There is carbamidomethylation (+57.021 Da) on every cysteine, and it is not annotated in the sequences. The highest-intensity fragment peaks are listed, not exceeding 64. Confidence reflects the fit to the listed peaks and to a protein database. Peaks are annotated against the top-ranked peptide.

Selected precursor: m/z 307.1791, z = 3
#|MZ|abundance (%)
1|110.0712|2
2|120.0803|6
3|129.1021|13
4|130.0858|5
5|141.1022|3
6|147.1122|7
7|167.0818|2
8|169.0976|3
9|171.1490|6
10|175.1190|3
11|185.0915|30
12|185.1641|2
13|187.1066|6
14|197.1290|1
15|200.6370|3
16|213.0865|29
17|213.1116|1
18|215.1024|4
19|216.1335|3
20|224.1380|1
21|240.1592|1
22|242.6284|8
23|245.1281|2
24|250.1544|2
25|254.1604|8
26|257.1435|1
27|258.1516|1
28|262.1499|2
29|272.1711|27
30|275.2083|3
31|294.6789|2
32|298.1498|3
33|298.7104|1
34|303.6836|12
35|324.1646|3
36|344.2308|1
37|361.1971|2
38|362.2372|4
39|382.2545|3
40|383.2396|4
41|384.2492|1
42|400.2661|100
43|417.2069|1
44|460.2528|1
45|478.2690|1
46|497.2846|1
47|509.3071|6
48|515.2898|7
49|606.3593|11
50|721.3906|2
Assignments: 147.11: y(1), 275.21: y(2), 362.24: y(3), 509.31: y(4), 606.36: y(5), 303.68: y(5)^2, 721.39: y(6), 361.20: y(6)^2, 129.10: y(1)-H2O, 130.09: y(1)-NH3, 344.23: y(3)-H2O, 294.68: y(5)-H2O^2, 171.15: a(2), 120.08: immonium F
Putative IDs:
* VVDPFSKK - 0.99
Modified residues: none
Molecular formula: C43H70N10O12
Precursor error: -2.2 ppm
Matched intensity: 23%
Bonds covered: 6 of 7
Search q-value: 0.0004
Observed mass: 918.515 Da

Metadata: Species listed for the study: Homo sapiens and Mus musculus. Sample conditions: strain: C57BL/6; material: cerebellum; genotype: wild type; extract: whole tissue lysate (8 M urea); method: Orbitrap Exploris 480. Enzymatic digestion was performed using trypsin. Frag. method: HCD.